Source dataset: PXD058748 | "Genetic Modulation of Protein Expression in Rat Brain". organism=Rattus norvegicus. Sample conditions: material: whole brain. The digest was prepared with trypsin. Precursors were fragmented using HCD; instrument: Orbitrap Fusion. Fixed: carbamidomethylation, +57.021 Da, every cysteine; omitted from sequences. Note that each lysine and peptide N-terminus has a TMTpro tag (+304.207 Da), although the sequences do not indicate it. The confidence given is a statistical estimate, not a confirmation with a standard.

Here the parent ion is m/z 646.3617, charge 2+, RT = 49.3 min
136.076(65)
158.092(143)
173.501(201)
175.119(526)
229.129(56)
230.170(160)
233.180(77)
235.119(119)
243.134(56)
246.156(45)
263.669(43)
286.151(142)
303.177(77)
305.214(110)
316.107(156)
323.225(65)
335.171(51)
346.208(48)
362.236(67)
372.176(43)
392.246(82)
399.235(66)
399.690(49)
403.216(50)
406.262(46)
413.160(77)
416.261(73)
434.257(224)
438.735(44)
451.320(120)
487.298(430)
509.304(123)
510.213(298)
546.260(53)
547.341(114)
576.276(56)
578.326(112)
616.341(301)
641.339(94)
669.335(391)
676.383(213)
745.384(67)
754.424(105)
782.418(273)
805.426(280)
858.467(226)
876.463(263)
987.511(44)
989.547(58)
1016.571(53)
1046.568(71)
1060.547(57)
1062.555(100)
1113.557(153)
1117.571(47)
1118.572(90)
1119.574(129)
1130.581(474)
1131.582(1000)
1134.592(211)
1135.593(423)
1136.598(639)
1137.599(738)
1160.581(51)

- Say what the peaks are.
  {"y1-NH3": 158.092, "y1": 175.119, "y2-NH3": 229.129, "y2": 246.156, "y3-NH3": 286.151, "y3": 303.177, "tag ion": 305.214, "int LEE": 372.176, "y4-NH3": 399.235, "a1": 406.262, "y4": 416.261, "b1": 434.257, "y5": 487.298, "b2": 547.341, "y6": 616.341, "b3": 676.383, "y7": 745.384, "b4": 805.426, "y8": 858.467, "b5": 876.463, "b6": 989.547, "b7": 1046.568}

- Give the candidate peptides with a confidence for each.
  ELEEALGAR - 0.99

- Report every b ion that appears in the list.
  b1, b2, b3, b4, b5, b6 and b7.

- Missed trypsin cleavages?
  Missed cleavages: none.

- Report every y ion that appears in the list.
  y1, y2, y3, y4, y5, y6, y7 and y8.

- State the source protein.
  Synemin (Synm, G3V9G5), residues 119 to 127.